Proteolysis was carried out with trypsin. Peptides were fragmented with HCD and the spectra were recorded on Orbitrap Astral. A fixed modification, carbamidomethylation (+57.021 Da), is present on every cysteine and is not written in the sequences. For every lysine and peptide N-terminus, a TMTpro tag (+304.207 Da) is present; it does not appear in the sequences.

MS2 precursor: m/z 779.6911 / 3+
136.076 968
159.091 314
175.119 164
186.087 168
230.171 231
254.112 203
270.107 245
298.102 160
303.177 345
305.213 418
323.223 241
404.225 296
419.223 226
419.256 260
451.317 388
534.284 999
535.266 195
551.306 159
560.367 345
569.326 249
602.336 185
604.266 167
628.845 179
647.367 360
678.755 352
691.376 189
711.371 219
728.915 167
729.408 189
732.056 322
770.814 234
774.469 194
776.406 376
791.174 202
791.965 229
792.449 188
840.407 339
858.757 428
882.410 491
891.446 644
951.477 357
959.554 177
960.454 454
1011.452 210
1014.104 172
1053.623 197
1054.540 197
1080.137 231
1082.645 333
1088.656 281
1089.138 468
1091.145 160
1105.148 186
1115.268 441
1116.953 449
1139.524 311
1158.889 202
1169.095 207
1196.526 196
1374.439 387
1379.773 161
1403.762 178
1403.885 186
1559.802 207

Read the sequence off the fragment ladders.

The precursor ion at m/z 779.6911 carries charge 3+, so its neutral mass is 2336.051 Da.

y ladder as read from the C-terminus, with water plus a proton (19.018) as the base:
y1 175.119: +156.101 = R
y2 303.177: +128.058 = Q
y(n) 882.410: +579.233 = an open gap
y(n) 1011.452: +129.042 = E
y(n) 1139.524: +128.072 = Q
y(n) 1196.526: +57.002 = G
From the last y ion to the whole peptide (MH+): 1140.53 = an open gap

b-ion series, N-terminus onward, starting at 1.007 (a proton):
b1 419.256: +418.249 = N with the terminal +304.21
b2 534.284: +115.028 = D
b3 647.367: +113.083 = L/I
b4 776.406: +129.039 = E
b5 891.446: +115.040 = D

Across the two ladders, b 891.446 to the complement of y 1196.526: 250.09 = a gap consistent with S + Y

Partial sequence: NDLED[gap 250.09]GQE[gap 579.233]QR. Leu and Ile weigh the same, so both are written L.

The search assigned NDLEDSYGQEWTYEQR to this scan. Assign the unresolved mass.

SY weighs 250.095, for the gap of 250.09.
WTYE weighs 579.233, for the gap of 579.233.
The whole peptide comes to 2336.052 Da, against 2336.051 measured.

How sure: 99%
Explained peaks: 136.076 is imm(Y), 159.091 is imm(W), 175.119 is y1, 303.177 is y2, 305.213 is tag ion, 419.256 is b1, 534.284 is b2, 647.367 is b3, 776.406 is b4, 882.410 is y6, 891.446 is b5, 960.454 is b6-H2O, 1011.452 is y7, 1139.524 is y8, 1196.526 is y9